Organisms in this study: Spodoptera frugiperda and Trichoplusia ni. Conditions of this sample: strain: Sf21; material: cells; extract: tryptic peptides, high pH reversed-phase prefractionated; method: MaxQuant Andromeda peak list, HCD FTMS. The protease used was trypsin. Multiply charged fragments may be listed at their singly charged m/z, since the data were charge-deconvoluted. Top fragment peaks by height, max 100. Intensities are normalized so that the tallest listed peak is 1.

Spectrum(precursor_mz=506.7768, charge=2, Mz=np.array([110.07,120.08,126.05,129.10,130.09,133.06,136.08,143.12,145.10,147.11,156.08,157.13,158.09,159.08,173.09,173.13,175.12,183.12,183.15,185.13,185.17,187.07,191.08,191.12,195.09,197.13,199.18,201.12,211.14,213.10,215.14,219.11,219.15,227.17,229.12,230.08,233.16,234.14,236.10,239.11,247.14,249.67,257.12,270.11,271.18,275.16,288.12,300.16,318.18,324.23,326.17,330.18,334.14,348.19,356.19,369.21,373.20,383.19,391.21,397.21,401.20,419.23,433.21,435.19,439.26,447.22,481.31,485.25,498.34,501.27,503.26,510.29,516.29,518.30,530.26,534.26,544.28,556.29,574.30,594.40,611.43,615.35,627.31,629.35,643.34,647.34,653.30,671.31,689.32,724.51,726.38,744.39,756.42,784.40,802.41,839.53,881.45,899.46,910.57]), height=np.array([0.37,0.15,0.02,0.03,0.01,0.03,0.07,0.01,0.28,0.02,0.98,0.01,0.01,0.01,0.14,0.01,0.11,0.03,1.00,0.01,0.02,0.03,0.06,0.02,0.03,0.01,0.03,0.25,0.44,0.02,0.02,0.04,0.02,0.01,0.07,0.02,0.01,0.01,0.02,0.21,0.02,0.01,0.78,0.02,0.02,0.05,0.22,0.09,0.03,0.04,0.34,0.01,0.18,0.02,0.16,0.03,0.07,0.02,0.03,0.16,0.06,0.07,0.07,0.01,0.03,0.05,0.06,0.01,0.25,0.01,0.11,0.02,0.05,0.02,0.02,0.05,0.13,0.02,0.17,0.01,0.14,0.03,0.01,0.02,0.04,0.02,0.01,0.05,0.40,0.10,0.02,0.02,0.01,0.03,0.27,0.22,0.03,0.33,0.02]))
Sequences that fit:
1) LPLDAFVTH	99%
Molecular formula: C48H73N11O13
Monoisotopic mass: 1011.5389 Da
Mass error: +0.1 ppm
Backbone bonds with an ion: 8 of 8
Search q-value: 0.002
Neutral mass: 1011.539 Da
Specificity: one end was not made by the enzyme
Order not fixed by the main ion series: none
Fragment annotation:
110.07 → immonium H
120.08 → immonium F
156.08 → y1
159.08 → int DA-CO
173.13 → int VT-CO
183.15 → a2
187.07 → int DA
191.12 → int AF-CO
201.12 → int VT
211.14 → b2
219.11 → int AF
219.15 → int FV-CO
229.12 → int LD
239.11 → y2-H2O
247.14 → int FV
257.12 → y2
300.16 → int LDA
318.18 → int AFV
324.23 → b3
326.17 → int PLD
334.14 → int DAF
348.19 → int FVT
356.19 → y3
397.21 → int PLDA
419.23 → int AFVT
433.21 → int DAFV
439.26 → b4
447.22 → int LDAF
485.25 → y4-H2O
503.26 → y4
510.29 → b5
544.28 → int PLDAF
556.29 → y5-H2O
574.30 → y5
643.34 → int PLDAFV
671.31 → y6-H2O
689.32 → y6
784.40 → y7-H2O
802.41 → y7
881.45 → y8-H2O
899.46 → y8